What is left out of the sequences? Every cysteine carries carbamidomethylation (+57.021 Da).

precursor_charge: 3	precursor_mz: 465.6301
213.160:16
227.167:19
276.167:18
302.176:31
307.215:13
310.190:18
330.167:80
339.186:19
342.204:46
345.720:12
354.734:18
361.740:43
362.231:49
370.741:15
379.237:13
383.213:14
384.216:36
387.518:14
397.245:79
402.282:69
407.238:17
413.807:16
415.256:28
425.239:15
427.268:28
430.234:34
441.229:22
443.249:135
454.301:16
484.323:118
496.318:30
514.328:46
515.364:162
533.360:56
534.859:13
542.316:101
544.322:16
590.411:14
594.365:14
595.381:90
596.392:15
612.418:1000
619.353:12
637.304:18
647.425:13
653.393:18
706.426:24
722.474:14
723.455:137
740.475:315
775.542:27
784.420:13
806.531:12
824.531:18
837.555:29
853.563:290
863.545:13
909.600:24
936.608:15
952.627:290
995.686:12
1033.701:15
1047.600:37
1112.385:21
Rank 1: TDLIVIQPLVRK
Posterior probability: 0.99
Chemical formula: C64H115N17O17
Mass error: +2.0 ppm
Bonds covered: 7 of 11
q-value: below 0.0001
Protein match: Outer membrane protein beta-barrel domain-containing protein (SAMN05444388_104137, A0A1M5MDL2)
Protein's organism: Flavobacterium johnsoniae
Neutral mass: 1393.868 Da
Residues the ladder does not order: T1-L3, V10-K12
Fragment assignments:
y_3 402.282
y_4 515.364
y_5 612.418
y_6 740.475
y_6^2+ 370.741
y_7 853.563
y_8 952.627
y_9^2+ 533.360
b_3 330.167
b_4 443.249
b_5 542.316
y_6-NH3 723.455
y_6-NH3^2+ 362.231
b_4-H2O 425.239
a_4 415.256
int(IV) 213.160
int(DLI) 342.204
int(IVIQ) 454.301

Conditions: Organism(s): Flavobacterium johnsoniae. The digest was prepared with trypsin. Mass spectrometer: timsTOF Pro.